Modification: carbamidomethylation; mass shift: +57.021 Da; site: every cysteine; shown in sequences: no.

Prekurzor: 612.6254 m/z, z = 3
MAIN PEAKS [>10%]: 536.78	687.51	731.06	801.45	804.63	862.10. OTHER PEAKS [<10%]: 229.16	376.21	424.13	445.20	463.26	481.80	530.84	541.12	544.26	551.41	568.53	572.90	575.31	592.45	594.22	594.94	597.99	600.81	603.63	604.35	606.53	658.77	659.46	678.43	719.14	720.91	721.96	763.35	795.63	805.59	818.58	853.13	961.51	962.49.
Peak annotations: 544.26: y4+ | 551.41: y9++ | 658.77: y11++ +SQ | 687.51: y12++ +G | 731.06: y13++ +S | 804.63: y14++ +F | 536.78: y14+++ | 862.10: y15++ +D | 229.16: b2+ +ID | 376.21: b3+ +F | 463.26: b4+ +S | 445.20: b4-H2O+
Putative IDs:
1. IDFSGSQDN(+0.98)LTITMHR, 70%
2. IDFSGSQ(+0.98)DNLTITMHR, 10%
Positional isomers that this scan does not fully resolve.
Organism: Homo sapiens

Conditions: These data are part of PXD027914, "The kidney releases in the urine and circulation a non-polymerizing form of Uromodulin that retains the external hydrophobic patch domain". Organism: Homo sapiens. The study asks whether a non-polymerizing form of uromodulin that keeps the external hydrophobic patch (THP+EHP) exists in urine and serum. Uromodulin was immunoprecipitated from human urine (after removing polymerizing THP) or from serum and digested with trypsin or chymotrypsin to map its C terminus by LC-MS/MS with different fragmentation modes. Peptides were produced with trypsin as the protease. Ion dissociation was performed by CID. Fragment m/z values are accurate only to about 0.5.